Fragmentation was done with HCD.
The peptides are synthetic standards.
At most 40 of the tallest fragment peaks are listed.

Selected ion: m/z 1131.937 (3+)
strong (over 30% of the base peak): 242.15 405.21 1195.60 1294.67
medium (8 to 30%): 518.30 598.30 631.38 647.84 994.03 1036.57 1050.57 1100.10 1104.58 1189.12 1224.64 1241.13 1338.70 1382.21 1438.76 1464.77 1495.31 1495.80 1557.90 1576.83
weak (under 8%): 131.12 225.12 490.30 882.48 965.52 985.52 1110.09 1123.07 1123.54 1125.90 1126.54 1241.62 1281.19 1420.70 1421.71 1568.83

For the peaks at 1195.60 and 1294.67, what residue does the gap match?
Gap: 99.07 | Match: valine (V) | Residue mass: 99.07

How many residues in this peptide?
Its length is 30 residues.

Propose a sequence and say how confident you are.
LQYIISDLASARIIEQDGIVPSEWLSSVYK
Certainty: 99%

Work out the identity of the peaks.
y(10) 1195.60; b(2) 242.15; b(3) 405.21; y(11) 1294.67; y(25)²⁺ 1382.21; y(26)²⁺ 1438.76; y(28)²⁺ 1576.83; b(18)²⁺ 994.03; b(4) 518.30; y(27)²⁺ iso1 1495.80; y(10)²⁺ 598.30; b(19)²⁺ 1050.57; y(22)²⁺ 1224.64; y(11)²⁺ 647.84; b(5) 631.38; y(21)²⁺ 1189.12; b(20)²⁺ 1100.10; y(27)²⁺ 1495.31; y(13) 1464.77; b(14) 1557.90; y(24)²⁺ 1338.70; b(18)-NH3²⁺ 985.52; y(23)²⁺ 1281.19; b(17)²⁺ 965.52; b(2)-NH3 225.12; a(4) 490.30; y(19)²⁺ 1110.09; y(7) 882.48

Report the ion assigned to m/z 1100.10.
The peak at m/z 1100.10 belongs to b(20)²⁺, i.e. the first 20 residues (LQYIISDLASARIIEQDGIV), charge 2+.

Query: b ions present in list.
b2, b3, b4, b5, b14, b17, b18, b19 and b20.